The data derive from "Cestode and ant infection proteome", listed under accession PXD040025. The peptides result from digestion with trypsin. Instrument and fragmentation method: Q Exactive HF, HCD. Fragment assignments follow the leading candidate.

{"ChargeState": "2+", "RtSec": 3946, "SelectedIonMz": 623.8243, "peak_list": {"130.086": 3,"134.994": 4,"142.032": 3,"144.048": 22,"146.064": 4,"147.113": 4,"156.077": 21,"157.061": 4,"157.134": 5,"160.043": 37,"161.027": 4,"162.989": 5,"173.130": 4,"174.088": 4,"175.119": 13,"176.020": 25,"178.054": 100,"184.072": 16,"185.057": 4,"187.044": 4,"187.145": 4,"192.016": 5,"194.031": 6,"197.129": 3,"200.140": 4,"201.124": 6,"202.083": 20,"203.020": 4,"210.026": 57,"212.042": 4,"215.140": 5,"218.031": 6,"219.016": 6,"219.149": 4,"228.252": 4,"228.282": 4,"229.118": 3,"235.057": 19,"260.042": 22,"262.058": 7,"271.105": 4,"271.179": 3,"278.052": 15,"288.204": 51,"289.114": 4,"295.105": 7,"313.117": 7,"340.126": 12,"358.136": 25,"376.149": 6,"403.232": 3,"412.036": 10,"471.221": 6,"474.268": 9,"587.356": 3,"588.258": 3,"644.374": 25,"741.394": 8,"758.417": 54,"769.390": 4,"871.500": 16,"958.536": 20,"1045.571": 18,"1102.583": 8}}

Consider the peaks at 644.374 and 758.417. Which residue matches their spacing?
The spacing of 114.043 matches asparagine (N), whose residue mass is 114.043.

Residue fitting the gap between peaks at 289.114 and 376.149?
Gap: 87.035 | Match: serine (S) | Residue mass: 87.032

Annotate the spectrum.
175.12 = y1 +R; 288.20 = y2 +L; 403.23 = y3 +D; 474.27 = y4 +A; 587.36 = y5 +L; 644.37 = y6 +G; 758.42 = y7 +N; 871.50 = y8 +I; 958.54 = y9 +S; 1045.57 = y10 +S; 1102.58 = y11 +G; 202.08 = b2 +[Carbamidomethyl]-SG; 289.11 = b3 +S; 376.15 = b4 +S; 271.18 = y2-17; 741.39 = y7-17; 184.07 = b2-18; 271.11 = b3-18; 358.14 = b4-18; 471.22 = b5-18; 174.09 = a2

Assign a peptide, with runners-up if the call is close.
[Carbamidomethyl]-SGSSINGLADLR, fairly confident, 85%; alternatively none of these, doubtful, 15%

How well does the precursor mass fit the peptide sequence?
m/z calculated: 623.8229. Resulting error: +2.2 ppm.

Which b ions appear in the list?
b2, b3 and b4.

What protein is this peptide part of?
Transferrin (LOC112464593, A0A6J1R3S6, Temnothorax curvispinosus), residues 471 to 482; number of other genes with the same peptide: 1.

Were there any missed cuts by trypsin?
No missed cleavages.